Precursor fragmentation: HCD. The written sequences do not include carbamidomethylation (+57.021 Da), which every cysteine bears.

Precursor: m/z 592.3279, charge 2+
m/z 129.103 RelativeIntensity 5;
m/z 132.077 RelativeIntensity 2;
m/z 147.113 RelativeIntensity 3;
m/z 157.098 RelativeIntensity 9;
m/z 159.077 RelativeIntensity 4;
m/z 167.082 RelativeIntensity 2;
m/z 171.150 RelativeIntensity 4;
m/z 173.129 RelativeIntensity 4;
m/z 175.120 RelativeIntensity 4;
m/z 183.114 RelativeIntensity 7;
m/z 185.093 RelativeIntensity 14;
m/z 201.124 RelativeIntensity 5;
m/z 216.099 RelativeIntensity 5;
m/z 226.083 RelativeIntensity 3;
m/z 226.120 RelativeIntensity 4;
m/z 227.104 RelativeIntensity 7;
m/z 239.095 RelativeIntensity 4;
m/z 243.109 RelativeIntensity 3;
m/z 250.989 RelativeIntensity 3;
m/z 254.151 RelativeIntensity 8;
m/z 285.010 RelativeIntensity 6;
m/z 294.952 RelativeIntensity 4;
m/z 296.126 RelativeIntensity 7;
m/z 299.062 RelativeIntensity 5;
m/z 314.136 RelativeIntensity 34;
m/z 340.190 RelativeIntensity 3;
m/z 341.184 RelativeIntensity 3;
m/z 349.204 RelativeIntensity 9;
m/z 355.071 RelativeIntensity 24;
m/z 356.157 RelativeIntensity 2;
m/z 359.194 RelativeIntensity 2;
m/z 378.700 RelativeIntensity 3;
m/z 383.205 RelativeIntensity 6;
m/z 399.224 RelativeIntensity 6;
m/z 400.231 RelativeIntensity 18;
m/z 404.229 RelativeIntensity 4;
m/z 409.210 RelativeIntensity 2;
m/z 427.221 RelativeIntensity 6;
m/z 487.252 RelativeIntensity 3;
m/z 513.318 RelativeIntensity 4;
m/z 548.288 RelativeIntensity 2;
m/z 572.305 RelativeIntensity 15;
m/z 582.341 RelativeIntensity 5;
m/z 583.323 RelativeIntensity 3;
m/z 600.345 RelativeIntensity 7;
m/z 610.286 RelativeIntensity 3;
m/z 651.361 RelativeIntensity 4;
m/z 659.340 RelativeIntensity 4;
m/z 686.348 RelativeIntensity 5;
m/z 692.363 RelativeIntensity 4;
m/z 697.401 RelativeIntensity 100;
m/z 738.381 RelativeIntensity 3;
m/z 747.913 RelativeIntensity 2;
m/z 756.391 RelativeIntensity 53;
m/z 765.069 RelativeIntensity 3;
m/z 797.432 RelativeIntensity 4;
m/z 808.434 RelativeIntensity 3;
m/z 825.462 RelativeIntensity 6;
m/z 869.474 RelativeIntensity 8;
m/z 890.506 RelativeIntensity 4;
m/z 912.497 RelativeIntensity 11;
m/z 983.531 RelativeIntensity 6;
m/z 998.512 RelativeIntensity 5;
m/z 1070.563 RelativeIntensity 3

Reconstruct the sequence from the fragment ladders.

At charge 2+, a precursor m/z of 592.3279 gives a neutral mass of 1182.641 Da.

The y ladder begins at 19.018 (water plus a proton) and is read from the C-terminus:
y1 175.120: +156.102 = R
y3 400.231: +225.111 = a gap that may be P + Q (this step gives no order)
y4 513.318: +113.087 = L/I
y5 600.345: +87.027 = S
y6 697.401: +97.056 = P
y7 825.462: +128.061 = Q
y8 912.497: +87.035 = S
y9 983.531: +71.034 = A
y10 1070.563: +87.032 = S
Last y ion to whole peptide (MH+): 113.09 = L/I

We read the b series from the N-terminus, starting from a proton (1.007):
b2 201.124: +200.117 = a gap that may be L/I + S, or T + V (this step gives no order)
b4 359.194: +158.070 = a gap that may be A + S, or G + T (this step gives no order)
b5 487.252: +128.058 = Q

Result: LSASQPSL[225.111 Da]R, incomplete where a mass is shown. L is written for L/I.

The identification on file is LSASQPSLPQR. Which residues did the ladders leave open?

- PQ: calculated 225.111, observed 225.111
The whole peptide comes to 1182.636 Da, against 1182.641 measured.

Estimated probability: 99%
Marked peaks: 175.120 (y1 +R); 400.231 (y3 +PQ); 513.318 (y4 +L); 600.345 (y5 +S); 697.401 (y6 +P); 349.204 (y6++); 825.462 (y7 +Q); 912.497 (y8 +S); 983.531 (y9 +A); 1070.563 (y10 +S); 201.124 (b2 +LS); 359.194 (b4 +AS); 487.252 (b5 +Q); 383.205 (y3-NH3); 582.341 (y5-H2O); 808.434 (y7-NH3); 404.229 (y7-H2O++); 183.114 (b2-H2O); 254.151 (b3-H2O); 341.184 (b4-H2O); 173.129 (a2); 583.323 (p-H2O++); 157.098 (int PS-CO); 159.077 (int SA); 167.082 (int PS-H2O); 185.093 (int PS); 216.099 (int SQ); 226.120 (int QP)